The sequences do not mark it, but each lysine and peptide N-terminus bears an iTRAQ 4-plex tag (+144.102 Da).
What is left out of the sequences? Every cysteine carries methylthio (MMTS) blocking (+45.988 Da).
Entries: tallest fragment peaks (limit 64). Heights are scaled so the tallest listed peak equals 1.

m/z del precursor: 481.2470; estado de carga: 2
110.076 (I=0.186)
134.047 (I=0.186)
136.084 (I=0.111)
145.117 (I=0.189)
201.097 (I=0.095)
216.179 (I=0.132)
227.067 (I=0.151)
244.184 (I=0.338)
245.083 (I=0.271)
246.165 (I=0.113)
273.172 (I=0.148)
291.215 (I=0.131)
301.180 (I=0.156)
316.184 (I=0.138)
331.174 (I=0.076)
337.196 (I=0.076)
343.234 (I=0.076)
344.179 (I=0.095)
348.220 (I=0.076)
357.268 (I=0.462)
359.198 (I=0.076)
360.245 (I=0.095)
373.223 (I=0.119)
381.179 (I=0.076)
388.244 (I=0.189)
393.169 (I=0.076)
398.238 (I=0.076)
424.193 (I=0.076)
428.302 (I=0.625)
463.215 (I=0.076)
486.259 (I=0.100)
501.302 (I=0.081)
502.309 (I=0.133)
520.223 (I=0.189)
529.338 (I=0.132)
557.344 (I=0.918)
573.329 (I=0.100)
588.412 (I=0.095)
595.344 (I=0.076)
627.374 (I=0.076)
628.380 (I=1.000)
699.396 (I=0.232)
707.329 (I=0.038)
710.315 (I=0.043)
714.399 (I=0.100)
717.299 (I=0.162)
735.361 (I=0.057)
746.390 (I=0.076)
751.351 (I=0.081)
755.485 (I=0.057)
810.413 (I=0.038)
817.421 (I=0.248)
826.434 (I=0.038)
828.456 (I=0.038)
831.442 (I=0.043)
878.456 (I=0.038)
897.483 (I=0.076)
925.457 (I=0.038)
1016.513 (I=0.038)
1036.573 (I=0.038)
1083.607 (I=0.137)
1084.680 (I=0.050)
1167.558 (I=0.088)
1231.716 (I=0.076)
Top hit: VLAEAAED (confident, 99%)
Molecular formula: C38[13C]3H68N9[15N]O16 | Theoretical neutral mass: 960.4886 Da | Explained intensity: 42% | Cleavages seen: 6 of 7 | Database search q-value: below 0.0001 | Protein match: Glycosyltransferase family 1 protein (DN052_13145, A0A2W1KFA9) | Location: 339-346 | Organism: Acidithiobacillus ferrooxidans | Neutral mass: 960.479 Da | Order taken from the database: A6-E7
Peak annotations: 628.380 = b5, 557.344 = b4, 428.302 = b3, 357.268 = b2, 244.184 = b1, 245.083 = y2-H2O, 134.047 = y1, 216.179 = a1, 828.456 = b7

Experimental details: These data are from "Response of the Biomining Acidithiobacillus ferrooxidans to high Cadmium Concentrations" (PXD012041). The biological source of the sample is Acidithiobacillus ferrooxidans ATCC 53993. Enzyme: trypsin. Run on TripleTOF 5600.